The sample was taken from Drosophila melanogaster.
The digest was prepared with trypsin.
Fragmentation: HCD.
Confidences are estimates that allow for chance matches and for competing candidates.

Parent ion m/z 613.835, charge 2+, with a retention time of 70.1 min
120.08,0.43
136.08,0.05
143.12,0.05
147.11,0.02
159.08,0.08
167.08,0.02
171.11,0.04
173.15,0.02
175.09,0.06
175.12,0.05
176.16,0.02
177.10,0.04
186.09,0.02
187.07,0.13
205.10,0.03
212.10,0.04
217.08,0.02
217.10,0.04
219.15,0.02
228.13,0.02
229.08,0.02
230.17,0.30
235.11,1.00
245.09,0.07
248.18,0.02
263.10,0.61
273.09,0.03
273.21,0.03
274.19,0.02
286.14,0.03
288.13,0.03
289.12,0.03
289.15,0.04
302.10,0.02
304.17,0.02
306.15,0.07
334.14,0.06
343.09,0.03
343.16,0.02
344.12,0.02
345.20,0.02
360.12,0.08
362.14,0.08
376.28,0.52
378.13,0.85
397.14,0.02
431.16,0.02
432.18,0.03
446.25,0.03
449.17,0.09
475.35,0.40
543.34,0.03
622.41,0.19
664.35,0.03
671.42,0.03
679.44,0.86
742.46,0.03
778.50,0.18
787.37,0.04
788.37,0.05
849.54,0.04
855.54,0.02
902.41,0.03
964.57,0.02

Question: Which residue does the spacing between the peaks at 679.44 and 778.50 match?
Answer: Gap 99.06: valine (V), residue mass 99.07.

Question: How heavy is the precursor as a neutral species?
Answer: Computed: 1225.655 Da. Method: (m/z − 1.00728) × 2.

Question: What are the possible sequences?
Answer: DFDAVGFVK(tmt) 99%

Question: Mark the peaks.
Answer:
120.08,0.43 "imm(F)"
136.08,0.05 "unknown"
143.12,0.05 "int. AV-CO"
147.11,0.02 "unknown"
159.08,0.08 "int. DA-CO"
167.08,0.02 "unknown"
171.11,0.04 "int. AV"
173.15,0.02 "unknown"
175.09,0.06 "unknown"
175.12,0.05 "unknown"
176.16,0.02 "unknown"
177.10,0.04 "int. GF-CO"
186.09,0.02 "unknown"
187.07,0.13 "int. DA"
205.10,0.03 "int. GF"
212.10,0.04 "unknown"
217.08,0.02 "unknown"
217.10,0.04 "unknown"
219.15,0.02 "unknown"
228.13,0.02 "int. AVG"
229.08,0.02 "unknown"
230.17,0.30 "whole tag"
235.11,1.00 "a2"
245.09,0.07 "b2-H2O"
248.18,0.02 "unknown"
263.10,0.61 "b2"
273.09,0.03 "unknown"
273.21,0.03 "unknown"
274.19,0.02 "unknown"
286.14,0.03 "int. DAV"
288.13,0.03 "unknown"
289.12,0.03 "unknown"
289.15,0.04 "unknown"
302.10,0.02 "unknown"
304.17,0.02 "int. VGF"
306.15,0.07 "unknown"
334.14,0.06 "int. FDA"
343.09,0.03 "unknown"
343.16,0.02 "int. DAVG"
344.12,0.02 "unknown"
345.20,0.02 "unknown"
360.12,0.08 "b3-H2O"
362.14,0.08 "unknown"
376.28,0.52 "y1"
378.13,0.85 "b3"
397.14,0.02 "unknown"
431.16,0.02 "b4-H2O"
432.18,0.03 "unknown"
446.25,0.03 "unknown"
449.17,0.09 "b4"
475.35,0.40 "y2"
543.34,0.03 "unknown"
622.41,0.19 "y3"
664.35,0.03 "unknown"
671.42,0.03 "unknown"
679.44,0.86 "y4"
742.46,0.03 "unknown"
778.50,0.18 "y5"
787.37,0.04 "unknown"
788.37,0.05 "unknown"
849.54,0.04 "y6"
855.54,0.02 "unknown"
902.41,0.03 "unknown"
964.57,0.02 "y7"

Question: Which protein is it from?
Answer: ADP,ATP carrier protein (sesB, Q26365), residues 17 to 25.